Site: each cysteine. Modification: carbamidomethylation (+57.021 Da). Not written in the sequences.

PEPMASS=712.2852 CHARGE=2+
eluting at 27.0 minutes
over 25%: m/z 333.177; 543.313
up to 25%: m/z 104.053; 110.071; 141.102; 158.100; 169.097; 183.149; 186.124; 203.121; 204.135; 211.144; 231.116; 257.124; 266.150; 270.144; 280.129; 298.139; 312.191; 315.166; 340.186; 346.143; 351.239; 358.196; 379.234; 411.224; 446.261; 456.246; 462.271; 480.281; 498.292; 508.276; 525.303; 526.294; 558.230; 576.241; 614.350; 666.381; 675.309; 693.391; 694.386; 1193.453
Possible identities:
* MVDENCVGFDHT: strong
Mods: only the fixed ones; Monoisotopic mass: 1422.5544 Da; Share of listed intensity explained: 9%; Source protein: Multifunctional protein CAD (CAD, P27708); Position in protein: 782-793; Neutral mass: 1422.556 Da; Cleavage: one end was not made by the enzyme; Residues whose order the peaks leave open: M1-V2, E4-C6, G8-D10, H11-T12
Ion assignments:
257.124 → y2
576.241 → y5
675.309 → y6
1193.453 → y10
231.116 → b2
346.143 → b3
558.230 → y5-H2O
203.121 → a2
104.053 → immonium M
110.071 → immonium H

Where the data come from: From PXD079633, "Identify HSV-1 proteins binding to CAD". Organism of origin: Homo sapiens. The study asks which herpes simplex virus 1 proteins bind the host enzyme CAD, which HSV-1 activates to drive pyrimidine synthesis and RelA deamidation. HEK293T cells expressing Flag-tagged CAD were infected with HSV-1, and CAD complexes were pulled down with anti-Flag beads (IgG beads as control) for LC-MS/MS identification of interacting proteins. Sample conditions: strain: HEK293T; material: cell lysate; genotype: overexpression of Flag-tagged CAD; treatment: HSV-1 infection. Digestion was done with trypsin. Fragmentation: HCD; instrument: Q Exactive.